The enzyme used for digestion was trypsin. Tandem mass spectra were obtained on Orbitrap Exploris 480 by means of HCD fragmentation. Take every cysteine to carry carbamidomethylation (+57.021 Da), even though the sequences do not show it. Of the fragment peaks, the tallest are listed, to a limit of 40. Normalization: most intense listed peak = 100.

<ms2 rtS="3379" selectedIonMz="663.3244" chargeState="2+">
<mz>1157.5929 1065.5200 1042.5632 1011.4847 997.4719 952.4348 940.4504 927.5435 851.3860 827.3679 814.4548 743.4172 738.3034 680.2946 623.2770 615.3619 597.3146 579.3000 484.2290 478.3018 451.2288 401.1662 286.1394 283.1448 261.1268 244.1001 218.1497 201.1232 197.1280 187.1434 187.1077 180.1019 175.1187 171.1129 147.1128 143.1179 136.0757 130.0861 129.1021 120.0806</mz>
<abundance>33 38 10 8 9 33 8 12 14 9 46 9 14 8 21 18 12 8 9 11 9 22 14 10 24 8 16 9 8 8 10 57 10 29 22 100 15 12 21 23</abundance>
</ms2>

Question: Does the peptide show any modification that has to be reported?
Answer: Yes, it carries oxidation on M2.

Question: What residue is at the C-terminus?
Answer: That is arginine (R).

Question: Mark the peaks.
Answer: 1065.52 y_9, 952.43 y_8, 261.13 b_2, 120.08 imm. F, 401.17 int. LDGD, 623.28 y_5, 851.39 y_7, 286.14 int. LDG, 738.30 y_6, 175.12 y_1, 451.23 y_3, 197.13 b_2-CH4SO

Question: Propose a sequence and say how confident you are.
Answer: LM[Oxidation]ITLDGDFER (confidence 99%)

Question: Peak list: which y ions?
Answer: y1, y3, y5, y6, y7, y8 and y9.